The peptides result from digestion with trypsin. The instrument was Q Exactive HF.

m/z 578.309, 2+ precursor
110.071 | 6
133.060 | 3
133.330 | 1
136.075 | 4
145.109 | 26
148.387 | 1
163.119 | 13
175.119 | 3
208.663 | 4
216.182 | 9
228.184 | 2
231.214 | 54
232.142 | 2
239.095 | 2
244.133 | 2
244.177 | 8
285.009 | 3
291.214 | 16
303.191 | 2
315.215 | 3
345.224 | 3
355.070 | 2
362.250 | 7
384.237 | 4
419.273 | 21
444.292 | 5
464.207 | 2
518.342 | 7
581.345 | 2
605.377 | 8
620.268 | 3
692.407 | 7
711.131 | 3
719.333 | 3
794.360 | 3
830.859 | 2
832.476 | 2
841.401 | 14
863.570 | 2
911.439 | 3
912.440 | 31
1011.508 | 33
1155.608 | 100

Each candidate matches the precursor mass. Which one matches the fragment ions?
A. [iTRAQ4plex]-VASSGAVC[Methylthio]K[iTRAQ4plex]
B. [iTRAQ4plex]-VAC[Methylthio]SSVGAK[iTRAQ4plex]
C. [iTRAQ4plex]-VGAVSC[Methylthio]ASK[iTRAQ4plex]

Answer: B
Matched b and y ions stand at 5 for A, 13 for B and 3 for C.

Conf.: very strong, 99%
Fragment ions:
whole tag	145.11
a1	216.18
b1	244.18
y1	291.21
y5 2+	303.19
b2	315.22
y2-NH3	345.22
y2	362.25
y3	419.27
b3	464.21
y4	518.34
y5	605.38
b5-H2O	620.27
y6	692.41
b6-H2O	719.33
b7	794.36
y7	841.40
y8	912.44
p	1155.61